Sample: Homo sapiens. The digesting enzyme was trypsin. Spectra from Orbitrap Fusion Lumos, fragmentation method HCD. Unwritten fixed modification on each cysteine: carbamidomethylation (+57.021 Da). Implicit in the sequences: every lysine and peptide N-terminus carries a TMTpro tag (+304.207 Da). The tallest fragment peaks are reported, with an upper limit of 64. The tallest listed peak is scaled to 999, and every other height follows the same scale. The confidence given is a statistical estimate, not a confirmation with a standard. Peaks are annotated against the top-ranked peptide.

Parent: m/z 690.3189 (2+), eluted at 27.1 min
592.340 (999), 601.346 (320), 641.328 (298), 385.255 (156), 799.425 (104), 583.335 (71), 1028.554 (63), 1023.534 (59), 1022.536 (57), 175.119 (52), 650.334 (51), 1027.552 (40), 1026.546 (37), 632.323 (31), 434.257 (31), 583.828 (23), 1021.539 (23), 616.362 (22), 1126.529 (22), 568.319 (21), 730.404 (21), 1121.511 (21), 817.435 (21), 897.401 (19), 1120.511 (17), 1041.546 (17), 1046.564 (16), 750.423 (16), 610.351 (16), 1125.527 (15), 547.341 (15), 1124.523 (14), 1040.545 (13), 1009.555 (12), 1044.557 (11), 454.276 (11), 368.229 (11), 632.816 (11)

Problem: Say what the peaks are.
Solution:
641.328: prec-H3PO4 2+
385.255: y3
175.119: y1
434.257: b1
616.362: b3-H3PO4
568.319: y5-H3PO4
730.404: b4-H3PO4
897.401: b5-H3PO4
547.341: b2
454.276: y4-H3PO4
368.229: y3-NH3

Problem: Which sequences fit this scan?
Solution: ELS[+79.9663]NS[+79.9663]PLR - 99%